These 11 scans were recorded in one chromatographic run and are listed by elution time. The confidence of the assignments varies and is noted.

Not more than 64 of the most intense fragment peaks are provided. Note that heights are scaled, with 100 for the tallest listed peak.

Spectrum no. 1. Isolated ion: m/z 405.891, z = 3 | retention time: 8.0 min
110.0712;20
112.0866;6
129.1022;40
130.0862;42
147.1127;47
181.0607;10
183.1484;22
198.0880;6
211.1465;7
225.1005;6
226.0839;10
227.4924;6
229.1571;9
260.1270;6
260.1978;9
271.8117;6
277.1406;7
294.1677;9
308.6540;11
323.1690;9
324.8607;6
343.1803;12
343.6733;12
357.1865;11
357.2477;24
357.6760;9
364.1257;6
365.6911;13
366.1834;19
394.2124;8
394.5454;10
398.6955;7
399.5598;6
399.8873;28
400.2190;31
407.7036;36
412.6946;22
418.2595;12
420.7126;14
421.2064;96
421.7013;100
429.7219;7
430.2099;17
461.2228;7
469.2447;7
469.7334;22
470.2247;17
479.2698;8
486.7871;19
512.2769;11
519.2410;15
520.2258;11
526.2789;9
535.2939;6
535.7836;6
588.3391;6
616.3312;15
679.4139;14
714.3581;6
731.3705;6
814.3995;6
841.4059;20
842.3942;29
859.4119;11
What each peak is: 147.1127 is y1 +K, 260.1978 is y2 +L, 357.2477 is y3 +P, 679.4139 is y6 +PPQ, 418.2595 is y7(2+) +R, 486.7871 is y8(2+) +H, 324.8607 is y8(3+), 731.3705 is b6, 366.1834 is b6(2+), 859.4119 is b7 +Q, 430.2099 is b7(2+), 129.1022 is y1-H2O, 130.0862 is y1-NH3, 535.7836 is y9-NH3(2+), 226.0839 is b2-H2O, 364.1257 is b3-NH3, 519.2410 is b4-H2O, 520.2258 is b4-NH3, 260.1270 is b4-H2O(2+), 308.6540 is b5-H2O(2+), 357.6760 is b6-NH3(2+), 841.4059 is b7-H2O, 842.3942 is b7-NH3, 421.2064 is b7-H2O(2+), 421.7013 is b7-NH3(2+), 469.7334 is b8-H2O(2+), 470.2247 is b8-NH3(2+), 526.2789 is b9-H2O(2+), 399.8873 is parent-H2O(3+), 400.2190 is parent-NH3(3+), 294.1677 is HR internal, 323.1690 is PPQ internal, 479.2698 is RPPQ internal, 110.0712 is immonium H, 112.0866 is immonium R-NH3
Rank 1: QN[+0.9840]HRPPQPLK - very likely; Q[+0.9840]NHRPPQPLK - long shot
Matched intensity: 71% | Observed mass: 1214.651 Da | Residues whose order the peaks leave open: Q1-N2

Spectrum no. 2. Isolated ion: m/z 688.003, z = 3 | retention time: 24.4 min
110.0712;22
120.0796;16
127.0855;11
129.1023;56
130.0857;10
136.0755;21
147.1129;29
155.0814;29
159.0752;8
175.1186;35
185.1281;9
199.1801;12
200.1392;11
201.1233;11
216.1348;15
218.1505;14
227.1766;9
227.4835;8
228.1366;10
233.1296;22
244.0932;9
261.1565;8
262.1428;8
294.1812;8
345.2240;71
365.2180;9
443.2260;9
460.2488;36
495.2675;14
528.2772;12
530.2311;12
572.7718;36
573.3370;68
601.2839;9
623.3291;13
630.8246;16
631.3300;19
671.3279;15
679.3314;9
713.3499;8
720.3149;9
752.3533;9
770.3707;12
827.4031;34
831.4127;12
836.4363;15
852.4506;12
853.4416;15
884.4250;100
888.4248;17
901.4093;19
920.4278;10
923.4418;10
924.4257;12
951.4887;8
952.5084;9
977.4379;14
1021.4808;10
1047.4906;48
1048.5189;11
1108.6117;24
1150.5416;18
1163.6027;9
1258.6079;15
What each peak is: 147.1129 is y1 +K, 262.1428 is y2 +D, 530.2311 is y4 +HM, 901.4093 is y7 +LEE, 1258.6079 is y10 +PFI, 923.4418 is y15(2+), 216.1348 is b2 +SK, 1047.4906 is b9, 129.1023 is y1-H2O, 130.0857 is y1-NH3, 572.7718 is y9-NH3(2+), 110.0712 is immonium H, 120.0796 is immonium F
Rank 1: SKTDQDKPFILEEHMDK isolated at M+1 - very likely
Matched intensity: 25% | Protein match: 3-hydroxyisobutyryl-CoA hydrolase, mitochondrial (HIBCH, Q2HJ73) | Residues: 251-267 | Observed mass: 2060.987 Da (M+1 peak) | Residues whose order the peaks leave open: S1-K2, T3-K7, P8-F9, L11-E13, H14-M15

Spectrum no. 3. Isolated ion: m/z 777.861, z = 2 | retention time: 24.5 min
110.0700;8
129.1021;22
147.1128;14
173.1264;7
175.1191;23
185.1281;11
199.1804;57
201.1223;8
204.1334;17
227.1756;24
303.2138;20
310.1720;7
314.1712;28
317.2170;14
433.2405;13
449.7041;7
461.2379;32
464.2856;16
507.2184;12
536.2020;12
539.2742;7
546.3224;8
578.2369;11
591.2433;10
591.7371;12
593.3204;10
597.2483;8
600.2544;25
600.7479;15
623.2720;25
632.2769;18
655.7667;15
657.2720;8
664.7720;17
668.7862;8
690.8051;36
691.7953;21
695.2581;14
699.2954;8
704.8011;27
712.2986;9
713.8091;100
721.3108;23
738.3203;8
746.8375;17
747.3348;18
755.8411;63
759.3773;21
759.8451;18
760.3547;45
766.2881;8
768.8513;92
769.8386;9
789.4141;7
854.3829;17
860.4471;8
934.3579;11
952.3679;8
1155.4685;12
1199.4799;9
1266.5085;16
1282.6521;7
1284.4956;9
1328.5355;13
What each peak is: 147.1128 is y1 +K, 310.1720 is y2 +Y, 539.2742 is y4 +TQ, 789.4141 is y6 +HL, 860.4471 is y7 +A, 507.2184 is y8(2+) +D[+37.9469], 1199.4799 is y10 +GE, 600.2544 is y10(2+), 1328.5355 is y11 +E, 664.7720 is y11(2+), 721.3108 is y12(2+) +L, 227.1756 is b2 +LL, 695.2581 is b6, 766.2881 is b7 +A, 623.2720 is b11(2+), 704.8011 is b12(2+) +Y, 129.1021 is y1-H2O, 591.2433 is y10-H2O(2+), 591.7371 is y10-NH3(2+), 655.7667 is y11-H2O(2+), 712.2986 is y12-H2O(2+), 199.1804 is a2, 768.8513 is parent-H2O(2+), 110.0700 is immonium H
Rank 1: LLEGEDAHLTQYK plus a calcium ion in place of two protons (+37.947 Da), site not determined - very likely
Observed mass: 1553.707 Da

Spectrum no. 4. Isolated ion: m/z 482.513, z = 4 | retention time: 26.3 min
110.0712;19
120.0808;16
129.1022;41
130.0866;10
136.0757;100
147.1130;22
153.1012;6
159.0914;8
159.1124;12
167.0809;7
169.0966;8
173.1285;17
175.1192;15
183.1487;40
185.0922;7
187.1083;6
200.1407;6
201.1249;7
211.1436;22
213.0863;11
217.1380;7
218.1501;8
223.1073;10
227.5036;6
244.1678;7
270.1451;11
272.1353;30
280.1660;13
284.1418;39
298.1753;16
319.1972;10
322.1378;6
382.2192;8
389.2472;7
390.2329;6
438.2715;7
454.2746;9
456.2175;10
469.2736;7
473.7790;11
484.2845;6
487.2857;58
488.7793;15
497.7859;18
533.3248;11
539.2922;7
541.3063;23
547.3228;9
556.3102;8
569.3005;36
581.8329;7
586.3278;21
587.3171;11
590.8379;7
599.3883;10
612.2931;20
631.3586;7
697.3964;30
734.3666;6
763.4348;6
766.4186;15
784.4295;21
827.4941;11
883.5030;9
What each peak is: nothing assigned
Rank 1: no confident match
Observed mass: 1926.023 Da

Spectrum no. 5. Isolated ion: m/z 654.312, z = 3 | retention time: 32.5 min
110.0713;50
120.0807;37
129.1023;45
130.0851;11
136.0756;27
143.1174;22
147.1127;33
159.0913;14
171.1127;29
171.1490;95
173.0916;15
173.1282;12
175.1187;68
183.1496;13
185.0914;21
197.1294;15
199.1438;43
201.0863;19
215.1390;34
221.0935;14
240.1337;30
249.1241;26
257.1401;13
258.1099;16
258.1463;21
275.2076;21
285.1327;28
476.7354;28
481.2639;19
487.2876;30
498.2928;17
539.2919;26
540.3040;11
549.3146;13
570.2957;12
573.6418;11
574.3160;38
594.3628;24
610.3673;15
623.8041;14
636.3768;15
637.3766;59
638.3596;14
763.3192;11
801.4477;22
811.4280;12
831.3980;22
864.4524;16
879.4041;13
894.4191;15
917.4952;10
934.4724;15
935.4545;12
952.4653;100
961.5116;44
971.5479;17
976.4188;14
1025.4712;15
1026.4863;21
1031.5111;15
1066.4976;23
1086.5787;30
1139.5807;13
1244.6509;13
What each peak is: nothing assigned
Rank 1: no reliable match
Observed mass: 1959.914 Da

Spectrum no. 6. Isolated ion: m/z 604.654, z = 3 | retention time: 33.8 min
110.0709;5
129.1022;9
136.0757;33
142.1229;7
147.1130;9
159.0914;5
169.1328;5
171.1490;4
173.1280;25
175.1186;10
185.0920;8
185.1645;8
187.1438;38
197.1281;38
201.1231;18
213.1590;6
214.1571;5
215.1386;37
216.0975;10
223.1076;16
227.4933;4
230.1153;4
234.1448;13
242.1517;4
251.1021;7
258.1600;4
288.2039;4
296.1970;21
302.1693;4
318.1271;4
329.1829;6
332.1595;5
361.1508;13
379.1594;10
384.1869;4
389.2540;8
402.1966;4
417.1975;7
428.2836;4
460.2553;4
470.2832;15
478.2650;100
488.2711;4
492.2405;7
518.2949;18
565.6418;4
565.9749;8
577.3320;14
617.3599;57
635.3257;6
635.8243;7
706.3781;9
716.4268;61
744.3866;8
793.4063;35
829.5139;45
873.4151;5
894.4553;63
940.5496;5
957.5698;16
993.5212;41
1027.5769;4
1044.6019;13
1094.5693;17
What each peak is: nothing assigned
Rank 1: no reliable match
Observed mass: 1810.940 Da

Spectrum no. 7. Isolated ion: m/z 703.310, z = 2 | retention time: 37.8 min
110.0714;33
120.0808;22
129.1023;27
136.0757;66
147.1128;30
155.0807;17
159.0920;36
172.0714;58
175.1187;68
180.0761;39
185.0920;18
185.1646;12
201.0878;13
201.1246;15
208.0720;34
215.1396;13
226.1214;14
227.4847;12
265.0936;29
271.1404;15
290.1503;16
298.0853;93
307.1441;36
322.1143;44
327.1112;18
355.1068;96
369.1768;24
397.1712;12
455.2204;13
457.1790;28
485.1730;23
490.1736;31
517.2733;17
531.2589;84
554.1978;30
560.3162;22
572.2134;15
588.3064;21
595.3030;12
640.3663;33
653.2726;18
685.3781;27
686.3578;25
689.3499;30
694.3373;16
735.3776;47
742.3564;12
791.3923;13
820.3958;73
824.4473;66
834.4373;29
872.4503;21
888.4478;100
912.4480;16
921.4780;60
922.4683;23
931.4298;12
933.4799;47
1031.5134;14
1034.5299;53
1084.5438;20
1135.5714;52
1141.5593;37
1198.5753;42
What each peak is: 147.1128 is y1 +K, 791.3923 is y7, 888.4478 is y8 +P, 298.0853 is b3 +C[+39.9949]GP, 355.1068 is b4 +G, 129.1023 is y1-H2O, 640.3663 is y6-CH4SO, 686.3578 is y6-H2O, 824.4473 is y8-CH4SO, 327.1112 is a4, 136.0757 is immonium Y
Rank 1: C[+39.9949]GPGYPSPLEAM[+15.9949]K - long shot; C[+39.9949]GPGYPSP[+15.9949]LEAMK - long shot
Observed mass: 1404.605 Da

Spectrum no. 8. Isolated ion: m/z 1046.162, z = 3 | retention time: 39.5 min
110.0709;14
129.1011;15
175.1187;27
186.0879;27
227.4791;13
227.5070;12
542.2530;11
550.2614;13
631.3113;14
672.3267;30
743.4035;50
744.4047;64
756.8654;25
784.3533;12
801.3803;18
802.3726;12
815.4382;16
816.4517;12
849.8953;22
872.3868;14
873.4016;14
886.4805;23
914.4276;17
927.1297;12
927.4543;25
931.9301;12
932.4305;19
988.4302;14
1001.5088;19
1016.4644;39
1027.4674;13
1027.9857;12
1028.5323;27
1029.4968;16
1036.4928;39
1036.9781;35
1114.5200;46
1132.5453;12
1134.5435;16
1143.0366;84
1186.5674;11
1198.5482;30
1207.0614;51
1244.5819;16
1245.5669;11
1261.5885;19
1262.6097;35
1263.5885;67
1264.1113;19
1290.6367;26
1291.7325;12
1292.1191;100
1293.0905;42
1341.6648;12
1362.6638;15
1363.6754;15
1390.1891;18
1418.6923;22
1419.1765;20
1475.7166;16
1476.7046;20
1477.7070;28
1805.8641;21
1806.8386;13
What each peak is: 175.1187 is y1 +R, 1016.4644 is y10, 1186.5674 is y12 +P[+15.9949]G, 756.8654 is y15(2+) +P[+15.9949]GR, 849.8953 is y17(2+) +GE, 914.4276 is y18(2+) +E, 1114.5200 is y22(2+), 1143.0366 is y23(2+) +G, 1207.0614 is y24(2+) +Q, 1263.5885 is y25(2+) +L, 1292.1191 is y26(2+) +G, 1341.6648 is y27(2+) +V, 1390.1891 is y28(2+) +P, 1418.6923 is y29(2+) +G, 1134.5435 is y23-NH3(2+), 1198.5482 is y24-NH3(2+), 1477.7070 is b16-H2O
Rank 1: GDQGPVGLQGPVGFEGEP[+15.9949]GRP[+15.9949]GSP[+15.9949]GLP[+15.9949]GMP[+15.9949]GR - long shot; GDQGPVGLQGPVGFEGEP[+15.9949]GRPGSP[+15.9949]GLP[+15.9949]GM[+15.9949]P[+15.9949]GR - long shot; GDQGPVGLQGPVGFEGEP[+15.9949]GRP[+15.9949]GSPGLP[+15.9949]GM[+15.9949]P[+15.9949]GR - long shot
Observed mass: 3135.464 Da

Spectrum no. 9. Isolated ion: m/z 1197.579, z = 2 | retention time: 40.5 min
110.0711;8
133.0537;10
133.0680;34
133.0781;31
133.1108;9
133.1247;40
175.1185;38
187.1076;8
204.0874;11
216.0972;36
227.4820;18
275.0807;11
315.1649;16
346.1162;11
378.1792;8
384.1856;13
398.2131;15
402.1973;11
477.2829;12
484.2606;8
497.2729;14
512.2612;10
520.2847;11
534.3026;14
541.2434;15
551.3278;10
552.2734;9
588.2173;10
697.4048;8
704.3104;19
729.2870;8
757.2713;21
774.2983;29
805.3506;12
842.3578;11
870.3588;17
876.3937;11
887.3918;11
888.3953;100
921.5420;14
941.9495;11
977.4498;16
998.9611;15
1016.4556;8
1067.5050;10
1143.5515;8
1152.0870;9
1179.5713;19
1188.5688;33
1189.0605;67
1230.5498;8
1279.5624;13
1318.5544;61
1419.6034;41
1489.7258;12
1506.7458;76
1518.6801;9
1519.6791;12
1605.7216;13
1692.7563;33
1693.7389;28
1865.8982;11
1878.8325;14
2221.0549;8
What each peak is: 378.1792 is y3 +C[+57.0215]AK, 541.2434 is y4 +Y, 704.3104 is y5 +Y, 805.3506 is y6 +T, 876.3937 is y7 +A, 216.0972 is b2 +SQ, 315.1649 is b3 +V, 402.1973 is b4 +S, 384.1856 is b4-H2O, 497.2729 is b5-H2O, 1188.5688 is parent-NH3(2+), 1189.0605 is parent-NH3(2+) 13C
Rank 1: SQVSLLLSGVTSEDTATYYC[+57.0215]AK isolated at M+1 - very likely
Matched intensity: 21% | Protein match: Ig heavy chain variable region (A0A6B9SDW5) | Residues: 76-97 | Observed mass: 2393.143 Da (M+1 peak) | Residues whose order the peaks leave open: S1-Q2, L5-T15, C20-K22

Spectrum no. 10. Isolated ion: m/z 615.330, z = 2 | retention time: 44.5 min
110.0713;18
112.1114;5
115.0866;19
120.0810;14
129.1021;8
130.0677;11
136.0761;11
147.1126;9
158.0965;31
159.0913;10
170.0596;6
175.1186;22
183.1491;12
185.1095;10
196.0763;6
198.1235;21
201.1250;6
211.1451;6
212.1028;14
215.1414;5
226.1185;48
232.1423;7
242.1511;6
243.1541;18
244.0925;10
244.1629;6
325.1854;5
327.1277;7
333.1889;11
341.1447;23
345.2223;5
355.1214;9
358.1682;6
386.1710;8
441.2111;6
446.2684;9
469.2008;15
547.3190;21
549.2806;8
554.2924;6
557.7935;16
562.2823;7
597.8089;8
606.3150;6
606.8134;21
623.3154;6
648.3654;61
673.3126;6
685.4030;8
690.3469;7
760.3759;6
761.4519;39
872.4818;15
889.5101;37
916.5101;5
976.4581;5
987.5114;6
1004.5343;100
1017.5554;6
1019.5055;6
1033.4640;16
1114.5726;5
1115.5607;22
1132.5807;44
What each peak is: 175.1186 is y1 +R, 232.1423 is y2 +G, 333.1889 is y3 +T, 446.2684 is y4 +L, 547.3190 is y5 +T, 648.3654 is y6 +T, 761.4519 is y7 +L, 889.5101 is y8 +Q, 1004.5343 is y9 +D, 1132.5807 is y10 +Q, 226.1185 is b2 +PQ, 341.1447 is b3 +D, 469.2008 is b4 +Q, 872.4818 is y8-NH3, 987.5114 is y9-NH3, 1114.5726 is y10-H2O, 1115.5607 is y10-NH3, 557.7935 is y10-H2O(2+), 198.1235 is a2, 441.2111 is a4, 606.3150 is parent-H2O(2+), 606.8134 is parent-NH3(2+), 242.1511 is QL internal, 244.0925 is QD internal
Rank 1: PQDQLTTLTGR - near certain
Matched intensity: 61% | Protein match: Malate dehydrogenase, mitochondrial (MDH2, Q32LG3) | Residues: 219-229 | Observed mass: 1228.645 Da | Residues whose order the peaks leave open: none

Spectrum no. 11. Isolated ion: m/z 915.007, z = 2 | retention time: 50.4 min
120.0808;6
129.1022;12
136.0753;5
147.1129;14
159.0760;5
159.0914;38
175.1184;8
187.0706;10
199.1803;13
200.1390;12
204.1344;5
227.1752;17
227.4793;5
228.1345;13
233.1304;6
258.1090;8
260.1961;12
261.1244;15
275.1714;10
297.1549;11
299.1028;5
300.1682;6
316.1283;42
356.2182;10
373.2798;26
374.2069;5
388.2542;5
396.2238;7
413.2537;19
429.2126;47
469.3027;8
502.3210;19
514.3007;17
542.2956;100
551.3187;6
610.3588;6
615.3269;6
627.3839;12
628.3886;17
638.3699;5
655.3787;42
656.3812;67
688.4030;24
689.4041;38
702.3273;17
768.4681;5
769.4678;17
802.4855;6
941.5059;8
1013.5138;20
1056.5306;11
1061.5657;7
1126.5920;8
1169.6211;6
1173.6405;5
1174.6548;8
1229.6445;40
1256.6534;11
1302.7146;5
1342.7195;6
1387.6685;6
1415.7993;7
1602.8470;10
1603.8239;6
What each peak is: 147.1129 is y1 +K, 260.1961 is y2 +I, 1061.5657 is y9, 1174.6548 is y10 +L, 1302.7146 is y11 +Q, 1415.7993 is y12 +L, 228.1345 is b2 +NL, 655.3787 is b6, 768.4681 is b7 +L, 129.1022 is y1-H2O, 297.1549 is b3-H2O, 396.2238 is b4-H2O, 200.1390 is a2, 627.3839 is a6
Rank 1: NLSVLQLN[+0.9840]ITNTQEIK - long shot; NLSVLQLNITN[+0.9840]TQEIK - long shot; NLSVLQLNITNTQ[+0.9840]EIK - long shot
Observed mass: 1827.999 Da

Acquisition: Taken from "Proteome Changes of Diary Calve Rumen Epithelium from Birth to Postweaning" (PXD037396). In terms of species, the sample is from Bos taurus. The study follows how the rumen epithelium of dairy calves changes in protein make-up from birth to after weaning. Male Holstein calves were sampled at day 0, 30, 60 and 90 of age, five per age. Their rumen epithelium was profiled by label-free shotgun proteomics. Sample details: strain: Holstein; material: rumen epithelium. Digestion: trypsin. Instrument = Q Exactive HF; fragmentation = HCD.